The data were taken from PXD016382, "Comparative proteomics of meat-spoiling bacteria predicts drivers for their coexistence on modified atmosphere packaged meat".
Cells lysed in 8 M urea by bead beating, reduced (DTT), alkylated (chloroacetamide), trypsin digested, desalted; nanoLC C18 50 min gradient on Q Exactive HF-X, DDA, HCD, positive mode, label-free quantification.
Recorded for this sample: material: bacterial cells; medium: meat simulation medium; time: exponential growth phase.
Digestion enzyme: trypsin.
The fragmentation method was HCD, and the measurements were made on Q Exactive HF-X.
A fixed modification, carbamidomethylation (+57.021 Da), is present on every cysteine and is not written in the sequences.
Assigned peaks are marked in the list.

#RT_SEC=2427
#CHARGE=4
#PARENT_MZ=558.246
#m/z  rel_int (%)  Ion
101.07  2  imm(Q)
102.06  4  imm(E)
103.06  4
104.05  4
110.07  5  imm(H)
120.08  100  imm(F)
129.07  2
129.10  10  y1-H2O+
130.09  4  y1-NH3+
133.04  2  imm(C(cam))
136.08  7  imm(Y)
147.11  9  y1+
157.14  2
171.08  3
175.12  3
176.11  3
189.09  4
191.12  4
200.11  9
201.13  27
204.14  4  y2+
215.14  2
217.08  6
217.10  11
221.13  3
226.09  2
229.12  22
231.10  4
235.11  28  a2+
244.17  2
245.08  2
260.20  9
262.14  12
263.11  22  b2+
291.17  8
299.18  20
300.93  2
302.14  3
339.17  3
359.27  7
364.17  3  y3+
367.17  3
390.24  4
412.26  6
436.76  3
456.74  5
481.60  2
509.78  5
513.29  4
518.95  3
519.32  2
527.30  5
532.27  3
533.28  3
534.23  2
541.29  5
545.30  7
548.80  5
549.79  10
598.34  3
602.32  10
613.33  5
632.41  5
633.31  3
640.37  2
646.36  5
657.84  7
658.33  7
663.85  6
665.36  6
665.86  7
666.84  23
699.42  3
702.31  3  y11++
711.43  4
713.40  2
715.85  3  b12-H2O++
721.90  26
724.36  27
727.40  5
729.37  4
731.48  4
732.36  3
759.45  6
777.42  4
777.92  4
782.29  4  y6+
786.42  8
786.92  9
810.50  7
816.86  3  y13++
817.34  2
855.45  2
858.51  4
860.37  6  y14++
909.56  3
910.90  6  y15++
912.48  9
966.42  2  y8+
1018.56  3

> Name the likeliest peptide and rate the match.
FDFTSTQHYHAICEECGK (secure, 99%)

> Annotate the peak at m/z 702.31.
The peak at m/z 702.31 is assigned to y11++, which represents the last 11 residues (HYHAICEECGK), charge 2+.

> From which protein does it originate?
Transcriptional repressor (CKN69_02030, A0A2R7ZYY6, Carnobacterium divergens), residues 84 to 101 (not unique: other genes encoding it, 2).

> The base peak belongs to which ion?
m/z 120.08 corresponds to imm(F), i.e. the immonium ion of phenylalanine.